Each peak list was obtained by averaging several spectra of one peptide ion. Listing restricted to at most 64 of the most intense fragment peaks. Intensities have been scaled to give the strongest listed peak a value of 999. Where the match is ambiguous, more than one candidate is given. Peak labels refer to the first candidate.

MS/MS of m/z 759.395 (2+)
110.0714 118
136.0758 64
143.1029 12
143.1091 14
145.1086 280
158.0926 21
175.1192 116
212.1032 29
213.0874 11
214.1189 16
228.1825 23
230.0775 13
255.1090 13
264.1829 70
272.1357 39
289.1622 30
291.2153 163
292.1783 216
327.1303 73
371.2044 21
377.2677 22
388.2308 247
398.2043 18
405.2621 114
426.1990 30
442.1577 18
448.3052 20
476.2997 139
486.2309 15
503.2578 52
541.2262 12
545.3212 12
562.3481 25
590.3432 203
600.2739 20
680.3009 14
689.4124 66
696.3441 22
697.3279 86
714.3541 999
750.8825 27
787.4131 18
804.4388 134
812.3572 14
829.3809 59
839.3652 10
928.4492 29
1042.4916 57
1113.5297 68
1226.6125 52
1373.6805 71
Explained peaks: y1 +R (175.1192), y2 +N (289.1622), y3 +V (388.2308), y4 +D (503.2578), y6 +PN (714.3541), y7 +D (829.3809), y8 +V (928.4492), y9 +N (1042.4916), y10 +A (1113.5297), y11 +L (1226.6125), b1 +[iTRAQ4plex]-F (292.1783), b2 +L (405.2621), b3 +A (476.2997), b4 +N (590.3432), b5 +V (689.4124), b6 +D (804.4388), y1-NH3 (158.0926), y2-NH3 (272.1357), y3-NH3 (371.2044), y4-NH3 (486.2309), y5-NH3 (600.2739), y6-H2O (696.3441), y6-NH3 (697.3279), y7-NH3 (812.3572), b6-NH3 (787.4131), a1 (264.1829), a2 (377.2677), a3 (448.3052), a4 (562.3481), precursor-NH3++ (750.8825), internal PN (212.1032), internal DP (213.0874), internal NV (214.1189), internal ND (230.0775), internal DPN (327.1303), internal NVDP (426.1990), internal DPND (442.1577), intact tag (145.1086)
Candidate: [iTRAQ4plex]-FLANVDPNDVNR, 0.99
Chemical formula: C63[13C]3H104N19[15N]O21 | Theoretical neutral mass: 1516.7756 Da | Backbone bonds with an ion: 10 of 11 | Stretches of unproven order: P7-N8

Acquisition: Derived from Plasmodium falciparum. Fragmentation used: HCD.